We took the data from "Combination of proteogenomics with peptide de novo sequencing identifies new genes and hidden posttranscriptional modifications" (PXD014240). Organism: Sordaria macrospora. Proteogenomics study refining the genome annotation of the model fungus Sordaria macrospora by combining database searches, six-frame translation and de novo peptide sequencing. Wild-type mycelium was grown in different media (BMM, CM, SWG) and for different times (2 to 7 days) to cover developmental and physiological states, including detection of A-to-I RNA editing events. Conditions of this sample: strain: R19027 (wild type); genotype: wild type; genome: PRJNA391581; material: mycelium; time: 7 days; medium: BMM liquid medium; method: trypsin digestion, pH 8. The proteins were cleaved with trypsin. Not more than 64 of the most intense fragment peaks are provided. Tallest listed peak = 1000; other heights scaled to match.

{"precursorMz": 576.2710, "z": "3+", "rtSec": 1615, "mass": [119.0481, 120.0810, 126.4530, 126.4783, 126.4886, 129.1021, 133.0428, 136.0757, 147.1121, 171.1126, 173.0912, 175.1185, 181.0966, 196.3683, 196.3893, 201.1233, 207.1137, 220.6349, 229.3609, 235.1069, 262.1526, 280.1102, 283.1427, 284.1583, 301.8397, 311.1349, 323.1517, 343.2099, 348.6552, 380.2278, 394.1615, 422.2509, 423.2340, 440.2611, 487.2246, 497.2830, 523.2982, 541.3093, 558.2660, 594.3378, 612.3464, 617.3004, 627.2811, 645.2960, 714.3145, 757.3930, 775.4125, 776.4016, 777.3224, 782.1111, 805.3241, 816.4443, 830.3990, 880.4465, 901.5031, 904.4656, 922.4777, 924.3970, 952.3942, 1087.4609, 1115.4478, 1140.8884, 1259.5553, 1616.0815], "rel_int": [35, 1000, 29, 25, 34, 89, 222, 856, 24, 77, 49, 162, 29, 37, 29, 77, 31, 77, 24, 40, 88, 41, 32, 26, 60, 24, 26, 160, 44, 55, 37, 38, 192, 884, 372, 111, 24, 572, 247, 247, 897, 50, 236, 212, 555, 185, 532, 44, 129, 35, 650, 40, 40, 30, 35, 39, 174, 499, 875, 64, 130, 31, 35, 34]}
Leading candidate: RGGTDASC(+57.02)FYATPPAR - confident
Monoisotopic mass: 1725.7893 Da
Precursor mass error: +1.1 ppm
Explained intensity: 84%
Bond coverage: 10 of 15
Protein: Xylanolytic transcriptional activator regulatory domain-containing protein (SMACR_08464, A0A8S8ZIH5)
Location: 39-54
Observed mass: 1725.791 Da
Peak assignments: 120.0810 [F immonium]; 133.0428 [C(cam) immonium]; 136.0757 [Y immonium]; 173.0912 [internal AT]; 175.1185 [y1]; 207.1137 [internal YA-CO]; 220.6349 [y4++]; 235.1069 [internal YA]; 262.1526 [y5-H2O++]; 323.1517 [b7++]; 343.2099 [y3]; 394.1615 [b8-H2O++]; 422.2509 [y4-H2O]; 423.2340 [y4-NH3]; 440.2611 [y4]; 487.2246 [b5]; 523.2982 [y5-H2O]; 541.3093 [y5]; 558.2660 [b6]; 594.3378 [y6-H2O]; 612.3464 [y6]; 617.3004 [a7]; 627.2811 [b7-H2O]; 645.2960 [b7]; 757.3930 [y7-H2O]; 775.4125 [y7]; 805.3241 [b8]; 904.4656 [y8-H2O]; 922.4777 [y8]; 924.3970 [a9]; 952.3942 [b9]; 1087.4609 [a10]; 1115.4478 [b10]